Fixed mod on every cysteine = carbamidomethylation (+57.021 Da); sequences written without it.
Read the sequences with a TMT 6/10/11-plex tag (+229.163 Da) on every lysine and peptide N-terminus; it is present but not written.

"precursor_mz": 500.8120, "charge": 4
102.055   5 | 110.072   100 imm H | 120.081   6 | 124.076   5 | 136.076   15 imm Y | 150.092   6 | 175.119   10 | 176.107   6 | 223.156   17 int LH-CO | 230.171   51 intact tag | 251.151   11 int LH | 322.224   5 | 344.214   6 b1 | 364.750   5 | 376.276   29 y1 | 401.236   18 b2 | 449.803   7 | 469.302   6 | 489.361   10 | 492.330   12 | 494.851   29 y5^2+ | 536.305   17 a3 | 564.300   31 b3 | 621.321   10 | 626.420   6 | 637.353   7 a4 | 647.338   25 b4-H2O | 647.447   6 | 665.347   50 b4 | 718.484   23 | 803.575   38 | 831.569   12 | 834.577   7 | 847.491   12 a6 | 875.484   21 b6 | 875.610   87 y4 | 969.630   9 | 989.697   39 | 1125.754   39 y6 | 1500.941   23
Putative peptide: NGYTPLHIAAKK - 99%
Mods: only the fixed ones
Elemental formula: C84[13C]12H157N20[15N]3O22
Mass error: +0.1 ppm
Observed mass: 1999.219 Da
Order taken from the database: P5-L6, A9-K11

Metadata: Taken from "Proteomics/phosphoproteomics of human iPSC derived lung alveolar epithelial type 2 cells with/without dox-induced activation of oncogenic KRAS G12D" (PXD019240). In terms of species, the sample is from Homo sapiens. Sample details: strain: iPSC line with NKX2-1 GFP and SFTPC tdTomato reporters; material: iPSC-derived alveolar epithelial type 2 cells; genotype: doxycycline-inducible KRAS G12D in AAVS1; extract: whole proteome; tmt mix: doxycycline vs vehicle. Digestion was done with trypsin. Instrument | Q Exactive HF-X. These are deconvoluted peaks, so an ion of higher charge, the precursor included, can appear at its 1+ m/z.